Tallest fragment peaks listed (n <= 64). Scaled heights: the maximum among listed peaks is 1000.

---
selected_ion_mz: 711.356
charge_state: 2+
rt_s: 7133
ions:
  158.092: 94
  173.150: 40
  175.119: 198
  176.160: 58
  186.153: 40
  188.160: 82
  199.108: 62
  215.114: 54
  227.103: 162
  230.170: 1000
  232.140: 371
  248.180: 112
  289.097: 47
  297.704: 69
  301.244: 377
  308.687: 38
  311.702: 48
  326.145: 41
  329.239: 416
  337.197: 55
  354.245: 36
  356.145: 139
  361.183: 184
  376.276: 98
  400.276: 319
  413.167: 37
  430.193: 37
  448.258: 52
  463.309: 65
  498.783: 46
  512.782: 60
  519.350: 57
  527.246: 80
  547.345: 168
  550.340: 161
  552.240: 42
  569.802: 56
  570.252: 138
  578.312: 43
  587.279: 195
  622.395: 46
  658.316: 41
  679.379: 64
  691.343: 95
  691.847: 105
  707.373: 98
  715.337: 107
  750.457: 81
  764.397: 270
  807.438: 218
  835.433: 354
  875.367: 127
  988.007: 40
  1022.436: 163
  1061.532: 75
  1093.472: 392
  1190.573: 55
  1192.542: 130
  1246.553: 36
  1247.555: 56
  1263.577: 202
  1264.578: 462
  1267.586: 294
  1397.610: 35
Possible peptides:
#1 (tmt)-VAFC(cam)GAPEEGR, confident
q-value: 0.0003
Order not fixed by the main ion series: P7-E8
Ions assigned: intact tag (230.170), b(1) (329.239), y(10) (1093.472), a(1) (301.244), y(2) (232.140), b(6) (835.433), b(2) (400.276), b(5) (764.397), a(6) (807.438), y(1) (175.119), y(5) (587.279), y(3) (361.183), b(3) (547.345), y(9) (1022.436), int. PE (227.103), int. PEE (356.145), y(5)-NH3 (570.252), y(8) (875.367), y(7) (715.337), b(4) (707.373), y(1)-NH3 (158.092), b(8) (1061.532), a(4) (679.379), int. PE-CO (199.108), a(3) (519.350), b(9) (1190.573), y(2)-NH3 (215.114), int. C(cam)GA (289.097), y(6) (658.316), int. PEEG (413.167)

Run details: Sample origin: Homo sapiens. Conditions of this sample: material: lung tissue; clinical group: never-smoker lung adenocarcinoma without EGFR or ALK alteration; extract: tryptic peptides, high-pH reversed-phase fraction, global proteome; fraction: 14. Enzymatic digestion was performed using trypsin. MS/MS on Q Exactive, fragmentation by HCD.